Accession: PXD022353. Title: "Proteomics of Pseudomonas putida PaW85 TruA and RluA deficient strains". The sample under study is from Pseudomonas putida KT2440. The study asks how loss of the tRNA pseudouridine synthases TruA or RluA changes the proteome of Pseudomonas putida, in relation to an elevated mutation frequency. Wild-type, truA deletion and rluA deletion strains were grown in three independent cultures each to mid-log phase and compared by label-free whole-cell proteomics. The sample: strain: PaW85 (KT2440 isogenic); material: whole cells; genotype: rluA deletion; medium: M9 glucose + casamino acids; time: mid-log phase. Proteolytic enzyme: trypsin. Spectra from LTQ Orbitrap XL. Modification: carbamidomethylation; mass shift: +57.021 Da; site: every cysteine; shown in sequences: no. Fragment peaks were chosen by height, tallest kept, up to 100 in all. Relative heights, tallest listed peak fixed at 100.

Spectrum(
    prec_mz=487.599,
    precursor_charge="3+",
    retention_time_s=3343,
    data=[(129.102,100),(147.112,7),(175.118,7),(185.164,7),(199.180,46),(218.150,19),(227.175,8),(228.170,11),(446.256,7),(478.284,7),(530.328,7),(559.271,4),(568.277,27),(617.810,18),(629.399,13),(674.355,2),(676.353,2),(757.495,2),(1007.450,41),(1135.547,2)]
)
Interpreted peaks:
mz,ion
147.11,y1
218.15,y2
446.26,y4
676.35,y6
1007.45,y9
1135.55,y10
568.28,y10++
617.81,y11++
674.36,y12++
227.18,b2
129.10,y1-H2O
559.27,y10-H2O++
199.18,a2
228.17,VK internal
Rank 1: IIVKSEDTEVEAK
Estimated confidence: 65%
Other contenders: IIVKSEESEVEAK 20%; IIVKTEDSEVEAK 15%
The fragments do not clearly separate these candidates.
Measured neutral mass: 1459.775 Da